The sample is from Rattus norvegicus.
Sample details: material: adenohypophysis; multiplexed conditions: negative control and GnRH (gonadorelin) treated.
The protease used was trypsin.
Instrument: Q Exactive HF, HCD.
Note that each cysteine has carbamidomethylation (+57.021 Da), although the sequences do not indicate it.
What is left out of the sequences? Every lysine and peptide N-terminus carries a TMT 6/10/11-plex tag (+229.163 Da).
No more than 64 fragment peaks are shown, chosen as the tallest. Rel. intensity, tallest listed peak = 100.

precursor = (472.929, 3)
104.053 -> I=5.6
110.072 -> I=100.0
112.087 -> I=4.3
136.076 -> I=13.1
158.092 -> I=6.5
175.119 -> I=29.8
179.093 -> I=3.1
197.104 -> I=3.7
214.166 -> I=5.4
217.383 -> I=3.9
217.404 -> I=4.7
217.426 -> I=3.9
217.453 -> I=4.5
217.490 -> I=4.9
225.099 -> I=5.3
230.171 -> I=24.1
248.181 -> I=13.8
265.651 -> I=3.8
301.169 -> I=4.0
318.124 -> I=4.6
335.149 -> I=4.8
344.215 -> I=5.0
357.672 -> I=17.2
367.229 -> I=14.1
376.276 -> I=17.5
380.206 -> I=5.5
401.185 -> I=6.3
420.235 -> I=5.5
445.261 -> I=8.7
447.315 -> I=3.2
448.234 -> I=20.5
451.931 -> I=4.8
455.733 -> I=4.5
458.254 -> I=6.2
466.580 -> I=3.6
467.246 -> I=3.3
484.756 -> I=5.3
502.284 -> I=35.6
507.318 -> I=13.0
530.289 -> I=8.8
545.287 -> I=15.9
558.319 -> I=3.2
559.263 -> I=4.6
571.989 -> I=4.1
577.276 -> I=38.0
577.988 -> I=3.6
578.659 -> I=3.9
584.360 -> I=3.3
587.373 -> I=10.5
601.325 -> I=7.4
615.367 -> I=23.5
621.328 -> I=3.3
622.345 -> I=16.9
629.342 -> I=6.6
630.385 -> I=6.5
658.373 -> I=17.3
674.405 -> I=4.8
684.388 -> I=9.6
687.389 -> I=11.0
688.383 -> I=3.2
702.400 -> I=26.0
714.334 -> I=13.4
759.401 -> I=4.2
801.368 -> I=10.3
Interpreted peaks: 104.053 Imm-M; 110.072 Imm-H; 230.171 tag ion; 344.215 b1; 376.276 y1; 380.206 y4^2; 455.733 b6^2; 458.254 b2; 467.246 precursor-17^3; 507.318 y2; 545.287 b3; 622.345 y3; 658.373 b4; 759.401 y4
Hits:
- NNSLHDMK (0.99)
PTMs: only the fixed ones
Chemical formula: C54[13C]8H103N15[15N]2O18S
Monoisotopic mass: 1415.7597 Da
Matched intensity: 34%
Bond coverage: 7 of 7
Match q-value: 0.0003
Order not shown by the fragments: none
Likely co-fragmented peptide: NTGLSHELCR (3+), giving 175.119 y1; 335.149 y2; 445.261 b2; 448.234 y3; 502.284 b3; 577.276 y4; 615.367 b4; 702.400 b5; 714.334 y5; 801.368 y6